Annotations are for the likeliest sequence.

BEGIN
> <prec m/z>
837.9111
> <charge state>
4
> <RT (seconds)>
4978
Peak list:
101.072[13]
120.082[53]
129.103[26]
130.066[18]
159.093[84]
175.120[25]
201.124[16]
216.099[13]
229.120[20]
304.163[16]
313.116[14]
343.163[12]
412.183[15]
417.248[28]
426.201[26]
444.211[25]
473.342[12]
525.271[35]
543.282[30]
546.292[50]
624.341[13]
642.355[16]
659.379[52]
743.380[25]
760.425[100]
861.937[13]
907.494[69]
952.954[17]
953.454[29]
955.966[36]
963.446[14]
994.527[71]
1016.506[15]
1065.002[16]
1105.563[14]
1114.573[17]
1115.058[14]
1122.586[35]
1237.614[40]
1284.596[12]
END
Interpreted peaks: 175.120 y1; 304.163 y2; 417.248 y3; 546.292 y4; 659.379 y5; 760.425 y6; 907.494 y7; 994.527 y8; 1122.586 y9; 1237.614 y10; 229.120 b2; 343.163 b3; 444.211 b4; 543.282 b5; 642.355 b6; 1105.563 y9-NH3; 426.201 b4-H2O; 525.271 b5-H2O; 624.341 b6-H2O; 201.124 a2; 216.099 internal-NT; 101.072 Q immonium; 120.082 F immonium; 159.093 W immonium
Peptide matches:
1) LDNTVVGQTSWKPC[Carbamidomethyl]GPNAWDQSFTLELER, 99%
Molecular formula: C147H222N40O48S
Precursor error: +8.1 ppm
Protein match: Serine/threonine-protein kinase N1 (PKN1, Q16512)
Species: Homo sapiens
Measured neutral mass: 3347.615 Da
Residues the ladder does not order: L1-D2, G7-W19

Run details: Sampled organism(s): Homo sapiens. Proteins were subjected to digestion with trypsin. The experiment used HCD for fragmentation.